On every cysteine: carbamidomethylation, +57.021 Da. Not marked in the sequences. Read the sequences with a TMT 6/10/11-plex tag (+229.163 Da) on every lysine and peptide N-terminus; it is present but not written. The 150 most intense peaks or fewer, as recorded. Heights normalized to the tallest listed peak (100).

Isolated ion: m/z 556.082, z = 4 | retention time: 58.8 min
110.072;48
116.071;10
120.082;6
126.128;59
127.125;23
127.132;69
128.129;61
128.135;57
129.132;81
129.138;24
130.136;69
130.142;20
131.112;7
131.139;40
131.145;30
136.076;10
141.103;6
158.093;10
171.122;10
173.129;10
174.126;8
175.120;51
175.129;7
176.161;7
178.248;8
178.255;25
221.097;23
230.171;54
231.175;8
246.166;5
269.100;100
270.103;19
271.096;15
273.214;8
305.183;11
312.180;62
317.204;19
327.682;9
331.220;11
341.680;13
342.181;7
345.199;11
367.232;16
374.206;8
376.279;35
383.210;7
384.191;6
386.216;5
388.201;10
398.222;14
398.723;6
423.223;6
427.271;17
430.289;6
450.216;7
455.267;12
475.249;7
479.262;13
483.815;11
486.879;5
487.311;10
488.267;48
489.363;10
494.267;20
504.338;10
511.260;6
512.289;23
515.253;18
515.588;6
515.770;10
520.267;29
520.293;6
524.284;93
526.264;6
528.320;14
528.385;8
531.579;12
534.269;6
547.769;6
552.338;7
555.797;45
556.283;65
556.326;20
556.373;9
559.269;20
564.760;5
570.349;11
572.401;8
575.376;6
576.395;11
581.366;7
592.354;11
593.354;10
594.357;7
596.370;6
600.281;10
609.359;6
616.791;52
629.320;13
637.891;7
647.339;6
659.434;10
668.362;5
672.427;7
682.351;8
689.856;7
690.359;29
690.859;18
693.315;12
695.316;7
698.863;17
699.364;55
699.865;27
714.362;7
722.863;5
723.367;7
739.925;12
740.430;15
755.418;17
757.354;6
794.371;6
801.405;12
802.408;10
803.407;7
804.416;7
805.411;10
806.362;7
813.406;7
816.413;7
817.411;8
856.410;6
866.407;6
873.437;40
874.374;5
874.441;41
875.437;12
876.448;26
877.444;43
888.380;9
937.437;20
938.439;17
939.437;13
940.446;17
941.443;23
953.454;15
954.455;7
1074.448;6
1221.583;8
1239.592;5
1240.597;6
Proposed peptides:
* KHELPAGTADAPAQK (prob. 80%)
* HKELPAGTADAPAQK (prob. 10%)
The peaks leave doubt about the order of one residue pair.
Measured neutral mass: 2220.299 Da
Annotated peaks under the best match:
376.279  y1
504.338  y2
575.376  y3
672.427  y4
427.271  b3++
483.815  b4++
596.370  b7++
739.925  b10++
487.311  y2-NH3
637.891  b8-H2O++
110.072  imm. H
230.171  intact tag
126.128  tag reporter
127.125  tag reporter
127.132  tag reporter
128.129  tag reporter
128.135  tag reporter
129.132  tag reporter
129.138  tag reporter
130.136  tag reporter
130.142  tag reporter
131.139  tag reporter
131.145  tag reporter
231.175  intact tag isotope
740.430  b10++ isotope

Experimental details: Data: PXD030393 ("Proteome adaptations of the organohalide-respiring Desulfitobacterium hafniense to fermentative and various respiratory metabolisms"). Organism: Desulfitobacterium hafniense DCB-2. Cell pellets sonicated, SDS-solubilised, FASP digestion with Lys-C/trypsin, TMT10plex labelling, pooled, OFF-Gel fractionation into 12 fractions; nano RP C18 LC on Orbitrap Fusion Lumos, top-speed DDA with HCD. The sample: strain: DCB-2; material: cells; extract: OFF-Gel peptide fraction; fraction: 09. enzyme=trypsin. Run on Orbitrap Fusion Lumos, fragmented with HCD.